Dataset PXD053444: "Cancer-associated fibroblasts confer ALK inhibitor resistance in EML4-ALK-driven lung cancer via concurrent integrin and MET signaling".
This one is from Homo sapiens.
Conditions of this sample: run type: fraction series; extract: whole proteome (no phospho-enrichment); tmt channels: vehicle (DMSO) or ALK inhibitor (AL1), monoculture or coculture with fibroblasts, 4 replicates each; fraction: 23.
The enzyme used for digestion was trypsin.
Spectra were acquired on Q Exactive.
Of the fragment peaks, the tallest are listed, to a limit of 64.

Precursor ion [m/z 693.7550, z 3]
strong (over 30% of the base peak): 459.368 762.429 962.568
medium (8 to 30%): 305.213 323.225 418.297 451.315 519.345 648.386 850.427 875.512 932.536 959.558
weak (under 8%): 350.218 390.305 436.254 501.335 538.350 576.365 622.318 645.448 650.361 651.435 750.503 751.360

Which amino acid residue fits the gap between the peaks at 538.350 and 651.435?
Delta = 113.085; match: leucine or isoleucine (L/I) (residue mass 113.084).

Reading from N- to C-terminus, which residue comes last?
Lysine [K].

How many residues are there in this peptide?
Residues: 13.

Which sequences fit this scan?
[TMTpro]-MGEEVIPLRVLSK[TMTpro] (secure, 99%)

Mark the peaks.
305.213 (intact tag), 436.254 (b1+), 451.315 (y1+), 538.350 (y2+), 622.318 (b3+), 651.435 (y3+), 750.503 (y4+), 751.360 (b4+), 850.427 (b5+)